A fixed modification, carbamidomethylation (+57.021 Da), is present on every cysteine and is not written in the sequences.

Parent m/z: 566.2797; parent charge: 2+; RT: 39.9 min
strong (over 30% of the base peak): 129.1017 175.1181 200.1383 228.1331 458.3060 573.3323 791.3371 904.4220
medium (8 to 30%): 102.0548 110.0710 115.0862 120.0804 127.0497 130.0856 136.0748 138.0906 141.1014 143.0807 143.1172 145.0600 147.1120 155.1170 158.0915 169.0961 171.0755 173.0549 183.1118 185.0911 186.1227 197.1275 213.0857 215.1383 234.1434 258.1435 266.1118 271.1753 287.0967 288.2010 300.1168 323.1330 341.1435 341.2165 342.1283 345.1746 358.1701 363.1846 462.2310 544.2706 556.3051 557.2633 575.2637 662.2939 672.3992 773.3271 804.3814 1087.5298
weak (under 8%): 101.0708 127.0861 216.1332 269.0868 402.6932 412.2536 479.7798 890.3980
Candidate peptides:
* NLIESPDESK - 0.99
PTMs: none
Molecular formula: C47H78N12O20
Theoretical neutral mass: 1130.5455 Da
Precursor mass error: -0.6 ppm
Share of listed intensity explained: 36%
Bond coverage: 7 of 9
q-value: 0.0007
Protein match: BMA-UBXN-6 (Bma-ubxn-6, A0A0H5SCP3)
Protein positions: 229-238
Measured neutral mass: 1130.545 Da
Assigned peaks: 102.05 [Imm-E] | 129.10 [y1-H2O] | 130.09 [y1-NH3] | 147.11 [y1] | 200.14 [a2] | 216.13 [y2-H2O] | 228.13 [b2] | 234.14 [y2] | 300.12 [internal SPD] | 341.22 [b3] | 342.13 [internal PDE] | 345.17 [y3-H2O] | 363.18 [y3] | 575.26 [y5] | 662.29 [y6] | 773.33 [y7-H2O] | 791.34 [y7] | 904.42 [y8]

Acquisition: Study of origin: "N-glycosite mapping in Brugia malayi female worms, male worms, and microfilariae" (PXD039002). Sample from Brugia malayi. The sample: material: microfilariae; time: microfilariae; treatment: PNGase F deglycosylation in 18O water; extract: total tryptic peptides (no enrichment). The protease used was trypsin. Instrument used: Q Exactive. Fragmentation used: HCD.